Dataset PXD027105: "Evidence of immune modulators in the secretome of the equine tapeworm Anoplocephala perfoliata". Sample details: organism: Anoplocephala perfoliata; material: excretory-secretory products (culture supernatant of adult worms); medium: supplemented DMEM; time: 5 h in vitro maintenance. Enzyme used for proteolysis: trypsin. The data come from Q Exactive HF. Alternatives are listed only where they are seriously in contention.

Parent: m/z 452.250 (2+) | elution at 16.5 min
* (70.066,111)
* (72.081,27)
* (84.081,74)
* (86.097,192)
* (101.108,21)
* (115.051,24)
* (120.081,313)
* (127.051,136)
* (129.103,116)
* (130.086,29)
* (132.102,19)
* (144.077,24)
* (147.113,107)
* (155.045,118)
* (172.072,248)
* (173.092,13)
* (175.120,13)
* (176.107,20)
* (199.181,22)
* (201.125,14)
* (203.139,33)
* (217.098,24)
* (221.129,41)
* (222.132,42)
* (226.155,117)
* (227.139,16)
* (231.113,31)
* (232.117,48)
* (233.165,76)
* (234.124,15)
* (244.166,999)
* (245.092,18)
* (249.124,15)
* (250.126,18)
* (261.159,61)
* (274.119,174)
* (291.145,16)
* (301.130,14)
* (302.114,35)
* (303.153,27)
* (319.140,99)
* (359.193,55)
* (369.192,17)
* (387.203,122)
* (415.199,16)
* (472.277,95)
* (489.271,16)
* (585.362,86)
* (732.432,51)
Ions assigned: 147.113 y1 +K; 244.166 y2 +P; 359.193 y3 +D; 472.277 y4 +I; 585.362 y5 +L; 732.432 y6 +F; 172.072 b2 +GN; 319.140 b3 +F; 129.103 y1-H2O; 130.086 y1-NH3; 226.155 y2-H2O; 227.139 y2-NH3; 155.045 b2-NH3; 301.130 b3-H2O; 302.114 b3-NH3; 415.199 b4-NH3; 144.077 a2; 291.145 a3; 233.165 int. FL-CO; 261.159 int. FL; 489.271 int. FLID; 70.066 P immonium; 84.081 K-NH3 immonium; 86.097 L/I immonium; 101.108 K immonium; 120.081 F immonium
Best match: GNFLIDPK
Estimated confidence: 99%
PTMs: none
Calculated mass: 902.4862 Da
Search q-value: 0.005
Observed mass: 902.485 Da
Stretches of unproven order: G1-N2